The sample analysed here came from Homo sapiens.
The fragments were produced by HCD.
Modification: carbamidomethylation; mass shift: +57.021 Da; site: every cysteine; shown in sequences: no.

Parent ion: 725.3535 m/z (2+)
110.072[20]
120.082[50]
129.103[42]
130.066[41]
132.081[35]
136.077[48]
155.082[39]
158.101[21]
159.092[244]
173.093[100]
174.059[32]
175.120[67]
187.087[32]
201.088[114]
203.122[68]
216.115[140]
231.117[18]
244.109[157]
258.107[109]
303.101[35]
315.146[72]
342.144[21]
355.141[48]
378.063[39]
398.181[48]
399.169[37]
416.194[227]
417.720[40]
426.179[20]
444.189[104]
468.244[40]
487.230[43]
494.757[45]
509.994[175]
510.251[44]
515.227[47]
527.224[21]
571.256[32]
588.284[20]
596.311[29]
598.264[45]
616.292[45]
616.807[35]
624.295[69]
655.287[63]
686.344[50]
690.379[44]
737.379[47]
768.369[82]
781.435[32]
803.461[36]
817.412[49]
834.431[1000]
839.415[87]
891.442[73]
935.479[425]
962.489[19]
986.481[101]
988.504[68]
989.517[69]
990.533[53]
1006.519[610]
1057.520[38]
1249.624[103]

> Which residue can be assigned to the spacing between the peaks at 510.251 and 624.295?
The two peaks differ by 114.044; this matches asparagine (N), residue mass 114.043.

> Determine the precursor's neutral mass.
1448.692 Da, i.e. (m/z − 1.00728) × 2.

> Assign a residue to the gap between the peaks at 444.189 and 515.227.
The peaks are 71.038 apart, matching alanine (A) with residue mass 71.037.

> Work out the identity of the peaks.
- imm(F), 120.082
- imm(W), 159.092
- a2, 173.093
- y1, 175.120
- b2, 201.088
- int GW-CO, 216.115
- int GW, 244.109
- b3, 258.107
- int GWA, 315.146
- a4, 416.194
- y7++, 417.720
- b4-H2O, 426.179
- b4, 444.189
- y8++, 468.244
- a5, 487.230
- y9-H2O++, 494.757
- y4, 510.251
- b5, 515.227
- y10-NH3++, 588.284
- b6-H2O, 598.264
- y5, 624.295
- y6, 737.379
- y7-NH3, 817.412
- y7, 834.431
- y8, 935.479
- y9-H2O, 988.504
- y9, 1006.519
- y11, 1249.624

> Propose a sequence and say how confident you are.
AEGWATPLNGFMR (99%)

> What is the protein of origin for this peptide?
Bifunctional 3'-phosphoadenosine 5'-phosphosulfate synthase 1 (PAPSS1, O43252), residues 271 to 283.